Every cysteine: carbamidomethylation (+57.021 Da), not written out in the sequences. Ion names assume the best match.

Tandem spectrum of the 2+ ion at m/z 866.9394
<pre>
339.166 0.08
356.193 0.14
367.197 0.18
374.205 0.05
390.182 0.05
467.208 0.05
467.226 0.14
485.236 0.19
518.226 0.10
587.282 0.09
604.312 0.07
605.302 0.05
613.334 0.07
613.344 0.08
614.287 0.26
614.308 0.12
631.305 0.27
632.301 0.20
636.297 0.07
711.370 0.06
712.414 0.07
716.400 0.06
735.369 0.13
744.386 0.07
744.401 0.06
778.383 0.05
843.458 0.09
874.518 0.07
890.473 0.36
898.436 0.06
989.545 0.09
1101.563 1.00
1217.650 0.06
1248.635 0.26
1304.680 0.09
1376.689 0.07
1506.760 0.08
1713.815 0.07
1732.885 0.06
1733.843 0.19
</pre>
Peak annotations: 1101.56 -> y9 | 614.29 -> b5-H2O | 1248.64 -> y10 | 632.30 -> b5 | 485.24 -> b4 | 367.20 -> y3 | 467.23 -> b4-H2O | 356.19 -> internal-LNQ | 735.37 -> internal-PYEVFV | 339.17 -> b3-H2O | 613.33 -> y5 | 604.31 -> a5 | 1376.69 -> y11
Top candidate: ELNQFPYEVFVYGK
Estimated confidence: 90%
Theoretical neutral mass: 1731.8508 Da
Precursor mass error: +7.7 ppm
Backbone bonds with an ion: 5 of 13
Observed mass: 1731.864 Da

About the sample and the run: Biological source: Chryseobacterium nematophagum. Digested with trypsin. Instrument of acquisition: timsTOF HT.